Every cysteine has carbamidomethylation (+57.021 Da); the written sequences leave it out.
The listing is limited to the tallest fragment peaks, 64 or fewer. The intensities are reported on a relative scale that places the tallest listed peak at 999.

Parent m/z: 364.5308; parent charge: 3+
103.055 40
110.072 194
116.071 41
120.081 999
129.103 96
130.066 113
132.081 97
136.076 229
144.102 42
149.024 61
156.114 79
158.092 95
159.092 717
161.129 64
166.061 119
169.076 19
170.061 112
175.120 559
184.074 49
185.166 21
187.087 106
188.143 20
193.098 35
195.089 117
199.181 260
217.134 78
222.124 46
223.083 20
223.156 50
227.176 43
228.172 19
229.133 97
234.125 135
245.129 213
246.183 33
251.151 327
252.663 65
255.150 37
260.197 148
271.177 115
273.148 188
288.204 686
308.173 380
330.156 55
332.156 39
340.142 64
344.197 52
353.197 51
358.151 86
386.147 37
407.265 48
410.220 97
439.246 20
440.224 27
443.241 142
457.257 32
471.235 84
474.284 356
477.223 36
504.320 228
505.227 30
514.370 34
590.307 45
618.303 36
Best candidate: IHGYFWLR
Est. probability: 99%
Modified residues: none; Formula: C55H74N14O10; Calculated mass: 1090.5712 Da; Precursor mass error: -0.6 ppm; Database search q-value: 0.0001; Taxon: Neurospora crassa; Precursor neutral mass: 1090.571 Da; Residues whose order the peaks leave open: I1-H2
Marked peaks: 110.072 = immonium H | 120.081 = immonium F | 136.076 = immonium Y | 158.092 = y1-17 | 159.092 = immonium W | 175.120 = y1 | 195.089 = internal HG | 223.156 = a2 | 229.133 = y3-17(2+) | 251.151 = b2 | 271.177 = y2-17 | 288.204 = y2 | 308.173 = b3 | 358.151 = internal HGY | 443.241 = a4 | 457.257 = y3-17 | 471.235 = b4 | 474.284 = y3 | 590.307 = a5 | 618.303 = b5

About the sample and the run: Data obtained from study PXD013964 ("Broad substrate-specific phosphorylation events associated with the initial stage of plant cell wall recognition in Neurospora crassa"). The sample material stems from Neurospora crassa. Conditions of this sample: strain: FGSC 2489; genotype: wild type; medium: Vogel's salts, pre-grown on 2% sucrose; treatment: D-xylose; dose: 2 mM; time: 2 minute. Digestion protease: trypsin. For these measurements the instrument was Q Exactive.